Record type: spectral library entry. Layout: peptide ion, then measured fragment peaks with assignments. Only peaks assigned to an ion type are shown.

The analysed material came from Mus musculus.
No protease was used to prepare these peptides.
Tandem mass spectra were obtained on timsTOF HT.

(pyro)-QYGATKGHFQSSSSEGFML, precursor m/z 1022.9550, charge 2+
{263.14, 45} = y2
{304.13, 15} = a3
{336.13, 15} = GFM internal
{403.16, 12} = b4
{504.21, 40} = b5
{596.28, 13} = y5
{614.29, 16} = b6-H2O
{632.30, 19} = b6
{683.31, 32} = y6
{689.33, 36} = b7
{752.34, 18} = y7-H2O
{770.34, 19} = y7
{789.85, 78} = b15++
{818.35, 55} = b16++
{883.39, 16} = b17-NH3++
{885.90, 20} = y17++
{891.88, 85} = b17++
{944.40, 12} = y9
{948.39, 25} = b18-H2O++
{957.41, 47} = b18++
{957.91, 100} = b18++ 13C
{973.45, 26} = b9
{1013.95, 64} = precursor-H2O++
{1072.47, 19} = y10
{1188.52, 16} = b11
{1431.61, 14} = b14-H2O
Certainty: firm

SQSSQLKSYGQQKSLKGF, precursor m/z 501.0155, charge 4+
{188.10, 18} = a2
{285.12, 19} = b3-H2O
{303.13, 21} = b3
{351.20, 39} = y3
{416.21, 25} = SSQL internal
{436.22, 24} = KSYG internal
{479.26, 17} = y17++++
{496.52, 17} = precursor-H2O++++
{496.76, 23} = precursor-NH3++++
{496.78, 19} = y9++
{551.32, 100} = y5
{566.98, 18} = y15+++
{567.31, 34} = y15+++ 13C
{595.98, 62} = y16+++
{621.83, 40} = y11++
{679.41, 24} = y6
{733.91, 16} = y13-NH3++
{741.38, 16} = b7-H2O
{742.42, 24} = y13++
{742.92, 27} = y13++ 13C
{790.45, 17} = y7-NH3
{797.93, 17} = y14-NH3++
{807.47, 18} = y7
{849.96, 32} = y15++
Certainty: firm

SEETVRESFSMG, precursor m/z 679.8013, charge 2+
{346.12, 24} = b3
{429.16, 23} = b4-H2O
{441.18, 32} = y4
{524.24, 44} = b9-H2O++
{533.25, 32} = b9++
{567.76, 49} = b10-H2O++
{642.28, 34} = b11++
{670.80, 42} = precursor-H2O++
{702.33, 22} = b6
{813.36, 57} = y7
{831.38, 24} = b7
{912.42, 32} = y8
{918.42, 41} = b8
{1013.46, 32} = y9
{1065.48, 82} = b9
{1134.51, 22} = b10-H2O
{1142.51, 42} = y10
{1152.51, 100} = b10
Certainty: firm